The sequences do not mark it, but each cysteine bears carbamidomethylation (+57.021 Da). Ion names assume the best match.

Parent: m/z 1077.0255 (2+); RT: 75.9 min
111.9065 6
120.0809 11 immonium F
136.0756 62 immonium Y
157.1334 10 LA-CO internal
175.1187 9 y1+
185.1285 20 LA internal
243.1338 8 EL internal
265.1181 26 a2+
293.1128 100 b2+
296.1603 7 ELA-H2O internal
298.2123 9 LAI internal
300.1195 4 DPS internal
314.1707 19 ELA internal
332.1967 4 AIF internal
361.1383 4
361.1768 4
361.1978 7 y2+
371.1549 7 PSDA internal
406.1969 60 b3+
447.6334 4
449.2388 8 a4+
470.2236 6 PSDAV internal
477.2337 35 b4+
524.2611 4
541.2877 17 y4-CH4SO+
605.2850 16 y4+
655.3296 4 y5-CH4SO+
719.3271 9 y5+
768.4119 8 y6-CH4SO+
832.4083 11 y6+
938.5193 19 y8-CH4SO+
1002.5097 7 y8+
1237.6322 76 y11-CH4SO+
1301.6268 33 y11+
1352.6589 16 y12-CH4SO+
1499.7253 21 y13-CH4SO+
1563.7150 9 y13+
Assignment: YELAIFDPSDAVLNPM(+15.99)WR
Confidence: high
Theoretical neutral mass: 2152.0299 Da
Error: +3.0 ppm
Bonds covered: 11 of 17
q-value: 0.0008
Cleavage: one end was not made by the enzyme

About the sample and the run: The specimen is from Synechococcus elongatus PCC 7942 = FACHB-805. Sample details: strain: PCC 7942; material: isolated thylakoid membranes; genotype: wild type; medium: BG11; treatment: growth light (40 µmol photons m-2 s-1); time: 14 days. Enzyme: trypsin. Run on Q Exactive.